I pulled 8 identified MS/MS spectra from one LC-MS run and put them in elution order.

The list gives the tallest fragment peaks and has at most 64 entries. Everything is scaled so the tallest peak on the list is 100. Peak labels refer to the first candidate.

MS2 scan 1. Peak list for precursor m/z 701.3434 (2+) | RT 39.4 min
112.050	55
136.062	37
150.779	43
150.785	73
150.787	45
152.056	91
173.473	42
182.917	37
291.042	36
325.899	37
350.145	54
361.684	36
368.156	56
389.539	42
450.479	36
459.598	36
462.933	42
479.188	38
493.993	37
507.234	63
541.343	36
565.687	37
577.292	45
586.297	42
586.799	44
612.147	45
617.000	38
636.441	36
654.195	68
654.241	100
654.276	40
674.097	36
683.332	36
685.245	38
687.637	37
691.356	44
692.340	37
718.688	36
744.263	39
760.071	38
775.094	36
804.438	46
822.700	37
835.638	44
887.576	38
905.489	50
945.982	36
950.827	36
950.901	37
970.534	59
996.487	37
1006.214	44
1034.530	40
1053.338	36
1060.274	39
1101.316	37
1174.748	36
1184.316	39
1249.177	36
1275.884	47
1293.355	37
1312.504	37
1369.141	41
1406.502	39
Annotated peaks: 507.234 [y_4], 691.356 [y_6 +AI], 804.438 [y_7 +I], 905.489 [y_8 +T], 1034.530 [y_9 +E], 586.297 [y_10 2+ +H], 368.156 [b_3 +ETH], 970.534 [y_9-CH4SO], 577.292 [y_10-H2O 2+], 350.145 [b_3-H2O], 479.188 [b_4-H2O], 692.340 [prec-H2O 2+], 586.799 [y_10 2+ isotope]
Sequence: ETHETIAIAM[Oxidation]NR
Confidence in the match: 99%

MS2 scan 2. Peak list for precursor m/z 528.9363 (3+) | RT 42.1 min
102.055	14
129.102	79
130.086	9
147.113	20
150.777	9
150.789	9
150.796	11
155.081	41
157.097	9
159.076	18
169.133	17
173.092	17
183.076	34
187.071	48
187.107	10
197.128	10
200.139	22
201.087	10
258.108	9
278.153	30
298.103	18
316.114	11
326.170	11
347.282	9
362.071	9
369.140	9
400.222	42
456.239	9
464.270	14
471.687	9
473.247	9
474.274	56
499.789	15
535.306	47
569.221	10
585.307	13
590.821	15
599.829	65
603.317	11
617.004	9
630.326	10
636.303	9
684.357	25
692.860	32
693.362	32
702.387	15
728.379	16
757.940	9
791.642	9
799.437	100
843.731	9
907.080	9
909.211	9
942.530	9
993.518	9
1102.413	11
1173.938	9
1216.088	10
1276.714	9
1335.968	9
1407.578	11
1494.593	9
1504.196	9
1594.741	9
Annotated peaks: 147.113 [y_1 +K], 278.153 [y_2 +M], 474.274 [y_4 +PV], 603.317 [y_5 +E], 702.387 [y_6 +V], 799.437 [y_7 +P], 400.222 [y_7 2+], 464.270 [y_8 2+ +K], 499.789 [y_9 2+ +A], 535.306 [y_10 2+ +A], 599.829 [y_11 2+ +E], 692.860 [y_13 2+ +GE], 728.379 [y_14 2+ +A], 201.087 [b_2 +EA], 258.108 [b_3 +G], 129.102 [y_1-H2O], 130.086 [y_1-NH3], 585.307 [y_5-H2O], 590.821 [y_11-H2O 2+], 183.076 [b_2-H2O], 369.140 [b_4-H2O], 569.221 [b_6-H2O], 102.055 [a_1], 173.092 [a_2], 159.076 [int. GE-CO], 169.133 [int. PV-CO], 187.071 [int. GE], 197.128 [int. PV], 200.139 [int. AK], 298.103 [int. GEE-H2O], 316.114 [int. GEE], 326.170 [int. PVE], 693.362 [y_13 2+ isotope]
Sequence: EAGEEAAKPVEPVMK
Confidence in the match: 99%

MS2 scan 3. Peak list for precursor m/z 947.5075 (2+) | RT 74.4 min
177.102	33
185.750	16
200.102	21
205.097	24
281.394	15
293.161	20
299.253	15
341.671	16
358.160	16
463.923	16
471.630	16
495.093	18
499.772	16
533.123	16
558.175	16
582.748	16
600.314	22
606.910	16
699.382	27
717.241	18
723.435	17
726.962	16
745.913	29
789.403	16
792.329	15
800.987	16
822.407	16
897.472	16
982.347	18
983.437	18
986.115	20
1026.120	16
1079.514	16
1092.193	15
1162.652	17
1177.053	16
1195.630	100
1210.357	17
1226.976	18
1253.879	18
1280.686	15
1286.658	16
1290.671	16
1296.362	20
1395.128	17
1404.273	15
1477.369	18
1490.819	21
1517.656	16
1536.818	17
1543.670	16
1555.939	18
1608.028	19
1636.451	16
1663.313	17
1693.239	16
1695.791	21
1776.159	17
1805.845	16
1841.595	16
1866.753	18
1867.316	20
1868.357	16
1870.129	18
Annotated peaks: 1195.630 [y_12], 1490.819 [y_15 +PVV], 745.913 [y_15 2+], 205.097 [b_2 +GF], 600.314 [b_6], 699.382 [b_7 +V], 177.102 [a_2]
Sequence: GFAQPVVPTPNPATATPTK
Confidence in the match: 90%

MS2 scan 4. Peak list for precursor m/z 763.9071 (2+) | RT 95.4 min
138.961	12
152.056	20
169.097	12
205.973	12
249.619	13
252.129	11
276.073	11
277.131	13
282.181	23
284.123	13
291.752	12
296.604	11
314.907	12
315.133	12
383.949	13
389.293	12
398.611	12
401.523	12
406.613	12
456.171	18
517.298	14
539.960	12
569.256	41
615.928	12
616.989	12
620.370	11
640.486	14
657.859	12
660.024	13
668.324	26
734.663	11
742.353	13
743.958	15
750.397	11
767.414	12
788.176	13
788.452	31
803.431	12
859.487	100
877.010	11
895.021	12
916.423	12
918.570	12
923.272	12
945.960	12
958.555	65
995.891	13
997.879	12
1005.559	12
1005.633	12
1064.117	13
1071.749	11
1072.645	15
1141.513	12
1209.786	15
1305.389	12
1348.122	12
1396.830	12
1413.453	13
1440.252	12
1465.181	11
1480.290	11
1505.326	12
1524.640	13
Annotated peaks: 517.298 [y_4], 788.452 [y_7 +ATV], 859.487 [y_8 +A], 958.555 [y_9 +V], 620.370 [y_12 2+ +PAL], 456.171 [b_5], 569.256 [b_6 +L], 668.324 [b_7 +V], 282.181 [int. PAL], 284.123 [int. DPA]
Sequence: GDDPALVAATVEQLK
Confidence in the match: 90%

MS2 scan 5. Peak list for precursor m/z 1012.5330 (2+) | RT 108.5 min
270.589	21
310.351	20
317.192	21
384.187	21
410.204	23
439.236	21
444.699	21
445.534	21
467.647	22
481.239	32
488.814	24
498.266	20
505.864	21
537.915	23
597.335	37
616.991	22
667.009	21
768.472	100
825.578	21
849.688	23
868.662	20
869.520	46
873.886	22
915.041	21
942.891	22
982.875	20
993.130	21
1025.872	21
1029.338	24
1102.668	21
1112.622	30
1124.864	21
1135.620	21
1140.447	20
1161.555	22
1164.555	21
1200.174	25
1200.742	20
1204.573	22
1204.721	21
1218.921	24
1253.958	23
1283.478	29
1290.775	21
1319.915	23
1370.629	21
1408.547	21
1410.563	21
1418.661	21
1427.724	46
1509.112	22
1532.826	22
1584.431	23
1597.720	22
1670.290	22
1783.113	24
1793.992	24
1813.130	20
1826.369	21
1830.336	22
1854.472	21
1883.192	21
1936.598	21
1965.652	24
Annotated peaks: 317.192 [y_3 +AAR], 768.472 [y_7], 869.520 [y_8 +T], 1112.622 [y_10 +GW], 1427.724 [y_13 +AED], 498.266 [b_6], 597.335 [b_7 +V], 410.204 [b_5-NH3], 481.239 [b_6-NH3]
Sequence: ANVAAAVAEDGWTPLQLAAR
Confidence in the match: 90%

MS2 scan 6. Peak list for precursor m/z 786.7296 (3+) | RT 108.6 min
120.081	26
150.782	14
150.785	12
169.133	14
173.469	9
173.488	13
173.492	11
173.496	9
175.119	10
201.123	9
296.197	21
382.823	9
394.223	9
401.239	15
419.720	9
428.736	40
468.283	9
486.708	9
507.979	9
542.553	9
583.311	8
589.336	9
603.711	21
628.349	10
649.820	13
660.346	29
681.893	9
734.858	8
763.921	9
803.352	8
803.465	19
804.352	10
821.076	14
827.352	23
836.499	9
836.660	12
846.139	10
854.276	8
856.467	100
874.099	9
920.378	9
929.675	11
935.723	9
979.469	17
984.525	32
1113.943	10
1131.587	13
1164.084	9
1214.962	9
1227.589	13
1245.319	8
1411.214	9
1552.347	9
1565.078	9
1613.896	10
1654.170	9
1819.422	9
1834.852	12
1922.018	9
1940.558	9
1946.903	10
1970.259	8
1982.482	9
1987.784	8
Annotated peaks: 175.119 [y_1 +R], 660.346 [y_5], 856.467 [y_7 +PV], 428.736 [y_7 2+], 984.525 [y_9 +GA], 1131.587 [y_10 +F], 979.469 [y_19 2+], 201.123 [b_2 +VT], 401.239 [b_4 +LS], 1227.589 [b_13], 296.197 [b_3-H2O], 120.081 [F immonium]
Sequence: VTLSPGDGVANTDFGAPVGWIER
Confidence in the match: 90%

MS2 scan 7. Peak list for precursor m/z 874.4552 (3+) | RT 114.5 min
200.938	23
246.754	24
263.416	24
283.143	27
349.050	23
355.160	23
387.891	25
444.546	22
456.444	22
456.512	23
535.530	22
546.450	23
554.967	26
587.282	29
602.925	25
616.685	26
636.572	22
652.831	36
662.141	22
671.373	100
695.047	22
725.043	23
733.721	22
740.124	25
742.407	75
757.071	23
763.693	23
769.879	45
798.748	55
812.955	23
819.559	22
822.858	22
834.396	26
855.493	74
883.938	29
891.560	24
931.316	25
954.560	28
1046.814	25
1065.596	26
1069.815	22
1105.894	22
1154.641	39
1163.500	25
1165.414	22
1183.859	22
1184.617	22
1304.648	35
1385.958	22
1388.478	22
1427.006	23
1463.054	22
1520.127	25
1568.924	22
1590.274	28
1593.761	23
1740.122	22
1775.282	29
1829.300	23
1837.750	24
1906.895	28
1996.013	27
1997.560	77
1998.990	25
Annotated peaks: 671.373 [y_6], 742.407 [y_7 +A], 855.493 [y_8 +I], 954.560 [y_9 +V], 1154.641 [y_11 +AE], 1304.648 [b_12], 652.831 [b_12 2+], 769.879 [b_14 2+ +YA], 834.396 [b_15 2+ +E], 883.938 [b_16 2+ +V], 1065.596 [y_10-H2O], 587.282 [b_11-H2O 2+], 355.160 [int. PEQ]
Sequence: EREM[Oxidation]ASTLLSGLYAEVIAPEQVAK
Confidence in the match: 90%

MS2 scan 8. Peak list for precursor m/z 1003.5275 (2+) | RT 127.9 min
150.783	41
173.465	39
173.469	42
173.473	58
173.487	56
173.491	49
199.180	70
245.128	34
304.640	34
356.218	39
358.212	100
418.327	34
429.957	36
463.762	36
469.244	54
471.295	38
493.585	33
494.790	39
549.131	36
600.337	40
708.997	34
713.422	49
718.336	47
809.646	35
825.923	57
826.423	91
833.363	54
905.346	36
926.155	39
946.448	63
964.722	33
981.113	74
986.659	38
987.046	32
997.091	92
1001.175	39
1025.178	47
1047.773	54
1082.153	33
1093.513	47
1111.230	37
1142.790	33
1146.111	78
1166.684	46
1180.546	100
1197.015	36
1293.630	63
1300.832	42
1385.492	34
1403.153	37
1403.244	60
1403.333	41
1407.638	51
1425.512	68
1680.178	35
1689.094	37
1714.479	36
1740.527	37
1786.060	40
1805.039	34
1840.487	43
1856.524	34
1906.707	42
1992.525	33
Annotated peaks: 718.336 [y_8], 833.363 [y_9 +D], 946.448 [y_10 +L], 1093.513 [y_11 +F], 1180.546 [y_12 +S], 1293.630 [y_13 +L], 825.923 [y_16 2+ +PFL], 356.218 [b_3 +IIE], 600.337 [b_5 +PF], 713.422 [b_6 +L], 199.180 [a_2], 358.212 [int. PFL], 471.295 [int. PFLL], 826.423 [y_16 2+ isotope]
Sequence: IIEPFLLSFLDGGDEAAAK
Confidence in the match: 90%

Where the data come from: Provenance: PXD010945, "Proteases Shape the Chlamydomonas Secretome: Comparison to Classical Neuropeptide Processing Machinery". Species of origin: Chlamydomonas reinhardtii. Sample conditions: material: soluble secretome of mating gametes; extract: SDS-PAGE gel slice, tryptic digest. The peptides result from digestion with trypsin. For these measurements the instrument was Orbitrap Fusion.